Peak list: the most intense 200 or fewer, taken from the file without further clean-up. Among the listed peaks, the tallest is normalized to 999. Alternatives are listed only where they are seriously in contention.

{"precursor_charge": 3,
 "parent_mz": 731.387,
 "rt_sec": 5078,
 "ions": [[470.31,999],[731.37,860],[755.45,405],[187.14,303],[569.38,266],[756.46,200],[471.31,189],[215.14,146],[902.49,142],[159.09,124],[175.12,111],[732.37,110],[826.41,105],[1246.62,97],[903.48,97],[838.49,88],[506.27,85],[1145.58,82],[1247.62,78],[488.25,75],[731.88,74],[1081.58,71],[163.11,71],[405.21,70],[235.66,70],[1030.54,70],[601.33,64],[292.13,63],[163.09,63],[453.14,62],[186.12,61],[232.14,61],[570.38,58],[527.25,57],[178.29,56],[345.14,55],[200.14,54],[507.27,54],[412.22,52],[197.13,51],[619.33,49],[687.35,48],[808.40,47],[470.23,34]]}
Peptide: TLW[+3.9949]TILDVTDQM[+15.9949]WVPVVR
Reliability: 0.90
Chemical formula: C100H158N24O29S
Share of listed intensity explained: 67%
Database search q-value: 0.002
Precursor neutral mass: 2191.139 Da
Ion assignments: 175.12 [y1], 470.31 [y4], 235.66 [y4²⁺], 569.38 [y5], 755.45 [y6], 902.49 [y7], 1030.54 [y8], 1145.58 [y9], 1246.62 [y10], 215.14 [b2], 405.21 [b3], 506.27 [b4], 619.33 [b5], 838.49 [y7-CH4SO], 197.13 [b2-H2O], 488.25 [b4-H2O], 601.33 [b5-H2O], 187.14 [a2], 292.13 [W[+3.9949]T internal], 345.14 [TDQ internal], 159.09 [imm(W)], 471.31 [y4+i], 507.27 [b4+i], 570.38 [y5+i], 756.46 [y6+i], 1247.62 [y10+i]

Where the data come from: Species sampled: Mus musculus. Sample details: material: tibialis anterior muscle (pooled); extract: diGly (K-ε-GG) ubiquitin remnant peptide enrichment. Digest: trypsin. Recorded with HCD fragmentation (instrument: Orbitrap Fusion Lumos).